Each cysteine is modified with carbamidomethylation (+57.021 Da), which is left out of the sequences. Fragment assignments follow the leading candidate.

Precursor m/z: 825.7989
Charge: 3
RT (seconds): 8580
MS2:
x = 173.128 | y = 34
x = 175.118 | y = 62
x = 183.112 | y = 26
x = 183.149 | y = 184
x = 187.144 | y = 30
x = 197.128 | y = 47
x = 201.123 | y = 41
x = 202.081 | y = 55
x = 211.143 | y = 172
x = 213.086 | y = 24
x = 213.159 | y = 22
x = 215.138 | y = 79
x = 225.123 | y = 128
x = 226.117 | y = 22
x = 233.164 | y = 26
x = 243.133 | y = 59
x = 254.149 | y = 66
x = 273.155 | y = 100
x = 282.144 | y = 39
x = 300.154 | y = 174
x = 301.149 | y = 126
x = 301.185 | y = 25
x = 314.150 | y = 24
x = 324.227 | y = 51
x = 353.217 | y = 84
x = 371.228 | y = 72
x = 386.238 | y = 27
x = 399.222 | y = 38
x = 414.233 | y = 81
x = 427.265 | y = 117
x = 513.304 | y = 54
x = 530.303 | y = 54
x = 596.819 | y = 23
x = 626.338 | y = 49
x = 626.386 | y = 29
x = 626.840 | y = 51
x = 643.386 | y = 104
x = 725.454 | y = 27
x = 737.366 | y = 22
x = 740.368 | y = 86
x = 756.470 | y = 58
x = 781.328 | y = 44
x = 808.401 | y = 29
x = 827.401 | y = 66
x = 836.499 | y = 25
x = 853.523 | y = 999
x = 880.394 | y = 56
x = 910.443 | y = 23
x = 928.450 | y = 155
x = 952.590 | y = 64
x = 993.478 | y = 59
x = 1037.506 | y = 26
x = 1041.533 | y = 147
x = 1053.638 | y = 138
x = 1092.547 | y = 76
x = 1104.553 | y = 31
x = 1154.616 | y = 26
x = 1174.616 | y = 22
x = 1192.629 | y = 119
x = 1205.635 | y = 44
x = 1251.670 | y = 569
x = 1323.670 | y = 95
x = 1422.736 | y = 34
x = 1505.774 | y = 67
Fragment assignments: 175.118: y1+ | 530.303: y5+ | 643.386: y6+ | 756.470: y7+ | 853.523: y8+ | 427.265: y8++ | 952.590: y9+ | 1053.638: y10+ | 202.081: b3+ | 301.149: b4+ | 414.233: b5+ | 513.304: b6+ | 626.386: b7+ | 725.454: b8+ | 1192.629: b13+ | 596.819: b13++ | 1323.670: b14+ | 1422.736: b15+ | 836.499: y8-NH3+ | 1174.616: b13-H2O+ | 1505.774: b16-H2O+ | 273.155: a4+ | 386.238: a5+ | 173.128: internal-VT-CO | 183.112: internal-VT-H2O | 183.149: internal-PL-CO | 197.128: internal-VP | 201.123: internal-VT | 211.143: internal-PL | 213.159: internal-VI | 324.227: internal-PLI
Candidate peptides:
* SGGVIVLVGHGSEMVTVPLINAAVR (confidence 99%)
Mods: none
Formula: C109H187N31O32S
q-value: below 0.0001
Protein: Sorbitol dehydrogenase (SORD, A0A671VAM2)
Position in protein: 263-287
Taxon: Sparus aurata
Measured neutral mass: 2474.375 Da

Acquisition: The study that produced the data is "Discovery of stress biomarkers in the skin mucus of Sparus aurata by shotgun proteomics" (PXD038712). The sample was obtained from Sparus aurata. Experimental condition: material: skin mucus; treatment: hypoxia. The protease used was trypsin. Spectra from Q Exactive.